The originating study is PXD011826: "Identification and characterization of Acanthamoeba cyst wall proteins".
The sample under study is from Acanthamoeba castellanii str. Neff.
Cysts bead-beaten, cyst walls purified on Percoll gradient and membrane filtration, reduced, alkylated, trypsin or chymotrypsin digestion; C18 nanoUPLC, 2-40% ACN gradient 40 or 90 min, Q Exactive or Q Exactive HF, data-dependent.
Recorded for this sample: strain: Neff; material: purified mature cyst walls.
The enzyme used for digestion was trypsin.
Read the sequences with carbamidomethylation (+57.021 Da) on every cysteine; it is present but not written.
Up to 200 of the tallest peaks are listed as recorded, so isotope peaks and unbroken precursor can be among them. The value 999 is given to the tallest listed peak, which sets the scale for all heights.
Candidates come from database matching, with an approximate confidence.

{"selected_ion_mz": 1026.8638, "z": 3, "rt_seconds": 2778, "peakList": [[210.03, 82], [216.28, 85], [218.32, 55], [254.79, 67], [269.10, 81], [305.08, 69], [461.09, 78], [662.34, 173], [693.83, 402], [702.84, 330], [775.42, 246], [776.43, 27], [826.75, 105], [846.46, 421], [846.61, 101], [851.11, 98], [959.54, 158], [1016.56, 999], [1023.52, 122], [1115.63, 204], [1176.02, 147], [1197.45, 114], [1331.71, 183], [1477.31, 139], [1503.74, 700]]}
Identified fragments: 662.34 y6, 775.42 y7, 846.46 y8, 959.54 y9, 1016.56 y10, 1115.63 y11, 1331.71 y13, 702.84 b14 2+, 1503.74 b15, 693.83 b14-H2O 2+, 776.43 y7 iso1
Best hit: AVVSGRDPGYTETAVMLSEVGIALAELSSR 90%
Chemical formula: C132H220N36O46S
Monoisotopic mass: 3077.5703 Da
Matched intensity: 74%
Cleavages seen: 9 of 29
Protein match: Saccharopine dehydrogenase (ACA1_038330, L8GLR5)
Position in protein: 338-367